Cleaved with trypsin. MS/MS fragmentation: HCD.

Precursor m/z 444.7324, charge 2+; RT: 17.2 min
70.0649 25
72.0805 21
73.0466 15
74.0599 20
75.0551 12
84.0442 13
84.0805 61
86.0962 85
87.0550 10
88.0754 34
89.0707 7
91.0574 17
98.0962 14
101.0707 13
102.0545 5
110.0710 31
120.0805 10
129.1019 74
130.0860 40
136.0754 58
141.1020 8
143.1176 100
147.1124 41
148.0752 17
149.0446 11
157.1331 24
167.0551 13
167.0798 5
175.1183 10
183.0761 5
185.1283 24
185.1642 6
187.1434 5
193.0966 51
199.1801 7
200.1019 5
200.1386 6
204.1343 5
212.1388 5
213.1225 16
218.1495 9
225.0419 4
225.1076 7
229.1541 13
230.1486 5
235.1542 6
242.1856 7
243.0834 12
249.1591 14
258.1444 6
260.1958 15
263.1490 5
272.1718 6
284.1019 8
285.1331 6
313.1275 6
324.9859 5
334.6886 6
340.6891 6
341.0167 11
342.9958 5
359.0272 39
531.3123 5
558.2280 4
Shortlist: {"[Carbamidomethyl]-YHEALAK": "70%"}
What each peak is:
- 147.1124: y1
- 218.1495: y2
- 531.3123: y5
- 334.6886: y6 2+
- 558.2280: b4
- 129.1019: y1-H2O
- 130.0860: y1-NH3
- 200.1386: y2-H2O
- 193.0966: a1
- 84.0442: imm E-H2O
- 84.0805: imm K-NH3
- 86.0962: imm L/I
- 102.0545: imm E
- 110.0710: imm H
- 136.0754: imm Y